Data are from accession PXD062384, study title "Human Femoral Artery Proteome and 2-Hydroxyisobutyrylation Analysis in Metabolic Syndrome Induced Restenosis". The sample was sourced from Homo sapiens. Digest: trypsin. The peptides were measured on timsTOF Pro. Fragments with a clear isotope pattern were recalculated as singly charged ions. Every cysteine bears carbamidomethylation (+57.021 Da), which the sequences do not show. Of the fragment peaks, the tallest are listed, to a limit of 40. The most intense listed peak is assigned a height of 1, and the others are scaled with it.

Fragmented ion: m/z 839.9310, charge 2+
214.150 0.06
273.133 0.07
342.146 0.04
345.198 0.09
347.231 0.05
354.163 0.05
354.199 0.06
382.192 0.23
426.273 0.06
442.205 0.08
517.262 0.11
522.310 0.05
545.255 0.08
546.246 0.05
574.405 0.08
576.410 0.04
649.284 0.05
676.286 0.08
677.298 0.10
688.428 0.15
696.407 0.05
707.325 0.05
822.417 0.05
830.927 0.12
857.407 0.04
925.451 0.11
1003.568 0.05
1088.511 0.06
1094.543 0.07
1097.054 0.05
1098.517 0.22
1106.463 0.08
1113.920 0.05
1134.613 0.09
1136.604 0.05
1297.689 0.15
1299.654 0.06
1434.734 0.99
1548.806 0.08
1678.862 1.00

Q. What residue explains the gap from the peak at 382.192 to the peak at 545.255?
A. The residue mass of tyrosine (Y) is 163.063, which matches the gap of 163.063.

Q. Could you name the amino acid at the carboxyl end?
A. K, that is, lysine.

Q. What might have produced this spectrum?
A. MLHYMTVDDLLSLK
Probability: 0.99
Alternatives: n/a

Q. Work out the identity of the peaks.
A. y3 347.231 | a3 354.199 | b3 382.192 | a4 517.262 | b4 545.255 | b5 676.286 | y6 688.428 | prec-18(2+) 830.927 | y9 1003.568 | b9 1106.463 | y10 1134.613 | y11 1297.689 | y12 1434.734 | prec 1678.862

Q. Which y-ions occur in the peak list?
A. y3, y6, y9, y10, y11 and y12.

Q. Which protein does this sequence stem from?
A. Liprin-beta-1 (PPFIBP1, Q86W92), residues 749 to 762.